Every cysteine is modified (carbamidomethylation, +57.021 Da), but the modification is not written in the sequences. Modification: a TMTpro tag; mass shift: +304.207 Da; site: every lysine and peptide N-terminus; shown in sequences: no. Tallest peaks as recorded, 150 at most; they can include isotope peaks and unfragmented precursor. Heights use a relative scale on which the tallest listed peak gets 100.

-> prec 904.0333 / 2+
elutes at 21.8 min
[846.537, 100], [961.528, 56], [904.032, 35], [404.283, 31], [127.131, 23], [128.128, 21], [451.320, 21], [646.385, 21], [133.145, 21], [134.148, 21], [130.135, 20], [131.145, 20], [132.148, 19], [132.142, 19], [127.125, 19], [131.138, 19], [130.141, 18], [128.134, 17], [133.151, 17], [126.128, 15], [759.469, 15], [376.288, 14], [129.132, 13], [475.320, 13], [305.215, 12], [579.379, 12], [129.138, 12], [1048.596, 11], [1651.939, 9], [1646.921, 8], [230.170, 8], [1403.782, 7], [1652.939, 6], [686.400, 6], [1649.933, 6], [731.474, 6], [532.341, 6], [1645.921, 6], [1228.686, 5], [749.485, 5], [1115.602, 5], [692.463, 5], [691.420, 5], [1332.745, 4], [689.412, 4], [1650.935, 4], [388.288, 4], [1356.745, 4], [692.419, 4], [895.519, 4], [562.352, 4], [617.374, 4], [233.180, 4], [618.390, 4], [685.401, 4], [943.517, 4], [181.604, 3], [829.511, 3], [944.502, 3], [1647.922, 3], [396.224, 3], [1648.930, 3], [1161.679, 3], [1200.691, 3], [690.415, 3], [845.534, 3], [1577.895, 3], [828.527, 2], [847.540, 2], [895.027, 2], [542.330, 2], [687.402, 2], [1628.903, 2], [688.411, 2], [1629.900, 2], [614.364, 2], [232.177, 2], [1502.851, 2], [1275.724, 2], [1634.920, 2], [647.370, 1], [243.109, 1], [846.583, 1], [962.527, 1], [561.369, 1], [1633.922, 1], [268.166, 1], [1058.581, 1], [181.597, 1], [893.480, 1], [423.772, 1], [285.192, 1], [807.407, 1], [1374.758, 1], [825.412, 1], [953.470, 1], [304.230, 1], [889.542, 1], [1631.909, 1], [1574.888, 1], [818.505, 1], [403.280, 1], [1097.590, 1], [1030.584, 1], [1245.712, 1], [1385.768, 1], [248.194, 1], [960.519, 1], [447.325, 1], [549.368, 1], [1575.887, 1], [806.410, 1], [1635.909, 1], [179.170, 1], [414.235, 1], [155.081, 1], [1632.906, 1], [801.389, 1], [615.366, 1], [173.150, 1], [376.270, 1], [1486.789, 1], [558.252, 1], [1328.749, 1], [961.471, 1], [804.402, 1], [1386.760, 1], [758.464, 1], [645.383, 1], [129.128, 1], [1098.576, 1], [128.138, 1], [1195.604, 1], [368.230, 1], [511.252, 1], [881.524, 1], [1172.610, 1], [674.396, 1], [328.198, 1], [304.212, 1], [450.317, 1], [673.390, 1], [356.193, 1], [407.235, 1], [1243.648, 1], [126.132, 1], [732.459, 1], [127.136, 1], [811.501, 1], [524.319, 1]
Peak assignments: y1+ (451.320), y2+ (579.379), y3+ (692.463), y4+ (749.485), y5+ (846.537), y7+ (1048.596), y8+ (1161.679), y9+ (1275.724), y10+ (1332.745), y11+ (1403.782), b1+ (404.283), b2+ (475.320), b3+ (532.341), b4+ (646.385), b5+ (759.469), b7+ (961.528), b8+ (1058.581), b9+ (1115.602), b10+ (1228.686), b11+ (1356.745), y2-H2O+ (561.369), y2-NH3+ (562.352), y4-H2O+ (731.474), y4-NH3+ (732.459), y5-NH3+ (829.511), y7-H2O+ (1030.584), y11-H2O+ (1385.768), b7-H2O+ (943.517), b7-NH3+ (944.502), b9-H2O+ (1097.590), b9-NH3+ (1098.576), a1+ (376.288), a2+ (447.325), a4+ (618.390), a10+ (1200.691), a11+ (1328.749), precursor-H2O++ (895.027), precursor-NH3++ (895.519), precursor++ (904.032), int. PG (155.081), int. AGN (243.109), int. PGL (268.166), int. AGNI (356.193), int. PGLQ (396.224), whole tag (305.215), tag reporter (126.128), tag reporter (126.132), tag reporter (127.125), tag reporter (127.131), tag reporter (127.136), tag reporter (128.128), tag reporter (128.134), tag reporter (128.138), tag reporter (129.128), tag reporter (129.132), tag reporter (129.138), tag reporter (130.135), tag reporter (130.141), tag reporter (131.138), tag reporter (131.145), tag reporter (132.142), tag reporter (132.148), tag reporter (133.145), tag reporter (133.151), tag reporter (134.148), y5+ isotope (847.540), b7+ isotope (962.527), y11-H2O+ isotope (1386.760)
Peptide call: VAGNISDPGLQK
Estimated confidence: near certain
Chemical formula: C67[13C]14H137N17[15N]4O24; Calculated mass: 1806.0496 Da; Mass error: +1.3 ppm; Share of listed intensity explained: 82%; Observed mass: 1806.052 Da; Order not fixed by the main ion series: S6-D7

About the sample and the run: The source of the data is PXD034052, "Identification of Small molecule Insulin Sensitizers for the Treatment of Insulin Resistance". This one is from Mus musculus. The sample: multiplex: pooled TMTpro-16plex channels of mixed experimental conditions. The enzyme used for digestion was trypsin. The fragmentation method was HCD, and the measurements were made on Orbitrap Eclipse.